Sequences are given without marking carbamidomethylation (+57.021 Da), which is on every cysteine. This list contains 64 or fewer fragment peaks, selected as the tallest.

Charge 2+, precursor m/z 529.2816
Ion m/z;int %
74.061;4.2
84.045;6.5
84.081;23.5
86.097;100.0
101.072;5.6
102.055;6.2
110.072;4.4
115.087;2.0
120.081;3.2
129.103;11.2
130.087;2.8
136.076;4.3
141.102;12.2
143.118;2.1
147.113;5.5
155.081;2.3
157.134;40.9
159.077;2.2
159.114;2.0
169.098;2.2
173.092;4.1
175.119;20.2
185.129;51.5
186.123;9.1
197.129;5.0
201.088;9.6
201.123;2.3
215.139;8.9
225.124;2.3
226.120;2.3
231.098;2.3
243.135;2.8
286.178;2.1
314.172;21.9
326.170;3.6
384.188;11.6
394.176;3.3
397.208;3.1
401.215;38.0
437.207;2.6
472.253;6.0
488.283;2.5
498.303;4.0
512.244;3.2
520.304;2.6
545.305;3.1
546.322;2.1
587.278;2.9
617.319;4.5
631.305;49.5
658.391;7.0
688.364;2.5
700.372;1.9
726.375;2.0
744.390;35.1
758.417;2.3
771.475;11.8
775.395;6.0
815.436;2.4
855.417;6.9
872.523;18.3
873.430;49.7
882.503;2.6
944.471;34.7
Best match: IAELTEPER
Estimated confidence: 0.99
Mods: none
Molecular formula: C45H76N12O17
Intensity explained: 73%
Bonds covered: 6 of 8
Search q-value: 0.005
What each peak is:
175.12 y1
401.22 y3
631.31 y5
744.39 y6
873.43 y7
944.47 y8
185.13 b2
314.17 b3
384.19 y3-NH3
512.24 y4-H2O
726.38 y6-H2O
855.42 y7-H2O
157.13 a2
286.18 a3
173.09 int(AE-CO)
197.13 int(LT-H2O)
201.09 int(AE)
215.14 int(LT)
225.12 int(EL-H2O)
231.10 int(TE)
243.14 int(EL)
74.06 immonium T
84.05 immonium E-H2O
86.10 immonium L/I
102.06 immonium E

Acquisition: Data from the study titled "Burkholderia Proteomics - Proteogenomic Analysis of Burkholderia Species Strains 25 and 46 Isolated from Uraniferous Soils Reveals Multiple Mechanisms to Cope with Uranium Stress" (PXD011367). The sample was taken from Burkholderia sp. H5.7(2011). Recorded for this sample: strain: SRS-46; genome: SAMN08567954; material: cells; treatment: untreated (no uranium); dose: 0 µM uranium; time: 1 day; medium: 4 M medium with 0.04% yeast extract. The digesting enzyme was trypsin. Instrument = Q Exactive.